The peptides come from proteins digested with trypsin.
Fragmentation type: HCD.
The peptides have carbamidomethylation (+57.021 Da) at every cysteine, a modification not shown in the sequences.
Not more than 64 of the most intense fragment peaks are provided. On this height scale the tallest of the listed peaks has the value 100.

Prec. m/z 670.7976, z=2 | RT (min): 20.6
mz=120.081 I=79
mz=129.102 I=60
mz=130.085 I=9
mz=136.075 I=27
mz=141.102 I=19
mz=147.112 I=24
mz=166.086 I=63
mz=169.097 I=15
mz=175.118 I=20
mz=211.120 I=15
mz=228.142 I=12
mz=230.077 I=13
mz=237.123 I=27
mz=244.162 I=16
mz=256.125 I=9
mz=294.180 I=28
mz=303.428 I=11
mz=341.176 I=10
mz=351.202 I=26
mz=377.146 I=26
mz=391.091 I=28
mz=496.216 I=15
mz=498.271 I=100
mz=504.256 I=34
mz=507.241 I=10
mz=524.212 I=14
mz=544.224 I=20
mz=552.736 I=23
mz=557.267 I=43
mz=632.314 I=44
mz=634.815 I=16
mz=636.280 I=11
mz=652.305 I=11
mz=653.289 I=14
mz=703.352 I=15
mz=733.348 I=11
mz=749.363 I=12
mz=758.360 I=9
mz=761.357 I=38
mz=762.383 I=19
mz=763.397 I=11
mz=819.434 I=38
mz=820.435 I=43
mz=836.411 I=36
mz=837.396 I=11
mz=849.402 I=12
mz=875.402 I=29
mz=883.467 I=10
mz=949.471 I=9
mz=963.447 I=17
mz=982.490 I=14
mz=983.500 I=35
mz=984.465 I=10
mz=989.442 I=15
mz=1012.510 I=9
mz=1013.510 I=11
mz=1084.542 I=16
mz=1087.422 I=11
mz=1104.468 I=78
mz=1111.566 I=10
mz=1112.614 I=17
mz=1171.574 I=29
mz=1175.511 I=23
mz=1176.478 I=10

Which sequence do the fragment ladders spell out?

From precursor m/z 670.7976 and charge 2+, the neutral mass comes to 1339.581 Da.

b fragments, read from the N-terminus, starting with one proton (1.007):
b? 504.256: +503.249 = a gap, left open
b? 632.314: +128.058 = Q
b? 761.357: +129.043 = E
b? 875.402: +114.045 = N
b? 989.442: +114.040 = N
b? 1104.468: +115.026 = D
b? 1175.511: +71.043 = A
The whole peptide (MH+ - H2O) lies 147.07 above the last b ion, matching F

Combined: <503.249>QENNDAF. These steps give only the mass of each gap.

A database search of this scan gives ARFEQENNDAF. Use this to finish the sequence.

503.249: ARFE, 503.249 by calculation
Whole peptide: calculated 1339.579 Da, measured 1339.581.

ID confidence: confident, 99%
Explained peaks:
Imm-F: 120.081
b9: 1104.468
y1: 166.086
b5: 632.314
b6: 761.357
b4: 504.256
b7: 875.402
y2: 237.123
b10: 1175.511
b9^2: 552.736
b9-17^2: 544.224
b2-17: 211.120
b8: 989.442